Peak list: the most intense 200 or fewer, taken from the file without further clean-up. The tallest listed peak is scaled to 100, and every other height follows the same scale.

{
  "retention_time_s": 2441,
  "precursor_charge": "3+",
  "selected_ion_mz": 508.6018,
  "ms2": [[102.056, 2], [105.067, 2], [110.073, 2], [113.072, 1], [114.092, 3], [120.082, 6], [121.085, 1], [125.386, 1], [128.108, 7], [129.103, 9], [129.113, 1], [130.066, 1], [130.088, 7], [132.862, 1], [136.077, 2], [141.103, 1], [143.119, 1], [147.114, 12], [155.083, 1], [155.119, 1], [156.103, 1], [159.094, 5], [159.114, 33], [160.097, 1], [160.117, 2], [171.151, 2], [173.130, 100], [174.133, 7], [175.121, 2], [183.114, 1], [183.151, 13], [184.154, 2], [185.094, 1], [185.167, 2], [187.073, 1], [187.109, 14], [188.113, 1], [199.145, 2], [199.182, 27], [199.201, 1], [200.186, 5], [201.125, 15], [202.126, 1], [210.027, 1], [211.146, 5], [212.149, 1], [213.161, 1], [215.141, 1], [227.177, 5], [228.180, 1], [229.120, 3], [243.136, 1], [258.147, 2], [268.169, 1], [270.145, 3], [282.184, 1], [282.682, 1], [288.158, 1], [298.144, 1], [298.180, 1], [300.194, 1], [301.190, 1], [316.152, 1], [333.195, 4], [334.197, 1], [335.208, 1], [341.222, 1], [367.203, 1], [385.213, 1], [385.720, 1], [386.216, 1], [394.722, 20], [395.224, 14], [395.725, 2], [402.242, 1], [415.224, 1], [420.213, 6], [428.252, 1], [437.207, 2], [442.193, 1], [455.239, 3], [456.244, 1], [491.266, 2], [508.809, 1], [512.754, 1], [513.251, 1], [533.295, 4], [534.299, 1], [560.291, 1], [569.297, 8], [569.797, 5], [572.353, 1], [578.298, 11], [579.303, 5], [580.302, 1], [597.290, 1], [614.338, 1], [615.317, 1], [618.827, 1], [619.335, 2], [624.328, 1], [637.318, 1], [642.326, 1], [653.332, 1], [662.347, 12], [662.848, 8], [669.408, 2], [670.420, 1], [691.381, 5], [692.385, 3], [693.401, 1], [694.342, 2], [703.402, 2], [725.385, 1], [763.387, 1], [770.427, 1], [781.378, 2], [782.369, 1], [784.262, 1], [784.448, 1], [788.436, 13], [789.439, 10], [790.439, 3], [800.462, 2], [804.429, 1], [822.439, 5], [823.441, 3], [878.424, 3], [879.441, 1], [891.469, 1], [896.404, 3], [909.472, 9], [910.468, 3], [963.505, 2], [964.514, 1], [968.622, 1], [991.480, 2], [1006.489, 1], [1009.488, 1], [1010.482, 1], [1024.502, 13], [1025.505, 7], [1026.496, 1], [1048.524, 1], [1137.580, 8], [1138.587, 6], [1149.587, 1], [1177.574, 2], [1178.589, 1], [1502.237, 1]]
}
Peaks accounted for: 147.114: y1, 420.213: y4, 533.295: y5, 703.402: y7, 800.462: y8, 1024.502: y10, 512.754: y10++, 1137.580: y11, 569.297: y11++, 618.827: y12++, 662.347: y13++, 201.125: b2, 288.158: b3, 637.318: b6, 878.424: b9, 129.103: y1-H2O, 130.088: y1-NH3, 258.147: y2-H2O, 316.152: y3-NH3, 1006.489: y10-H2O, 560.291: y11-H2O++, 653.332: y13-H2O++, 183.114: b2-H2O, 270.145: b3-H2O, 173.130: a2, 155.083: internal-PG, 159.114: internal-SV-CO, 185.094: internal-SP, 185.167: internal-VI-CO, 187.073: internal-GE, 187.109: internal-SV, 199.182: internal-IL-CO, 213.161: internal-VI, 227.177: internal-IL, 268.169: internal-PGI, 282.184: internal-ISV-H2O, 300.194: internal-ISV, 437.207: internal-SVID[Cation:Na], 102.056: E immonium, 160.117: internal-SV-CO iso1, 174.133: a2 iso1, 188.113: internal-SV iso1, 200.186: internal-IL-CO iso1, 202.126: b2 iso1, 228.180: internal-IL iso1, 513.251: y10++ iso1, 534.299: y5 iso1, 569.797: y11++ iso1, 662.848: y13++ iso1, 1025.505: y10 iso1, 1138.587: y11 iso1
Likeliest peptide: SISVIDSPGILSGEK and a sodium ion in place of a proton (+21.982 Da), position not fixed by the fragments (0.90)
Source protein: EH domain-containing protein 4 (EHD4, Q9H223) | Residues: 151-165 | Taxon: Homo sapiens

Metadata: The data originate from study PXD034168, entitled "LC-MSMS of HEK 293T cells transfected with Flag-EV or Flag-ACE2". Material from Homo sapiens was analysed. Affinity purification–mass spectrometry to identify proteins interacting with the SARS-CoV-2 entry receptor ACE2. HEK293T cells were transfected with Flag-tagged ACE2 or Flag empty vector, lysates were immunoprecipitated with anti-FLAG beads, and the whole gel lane was analysed in two replicates per condition. Sample details: strain: HEK293T; material: cell lysate; genotype: Flag empty vector; treatment: bait: none (Flag empty vector control); extract: anti-FLAG M2 immunoprecipitation, whole gel lane. Protein cleavage by trypsin. Instrument: Q Exactive HF, HCD.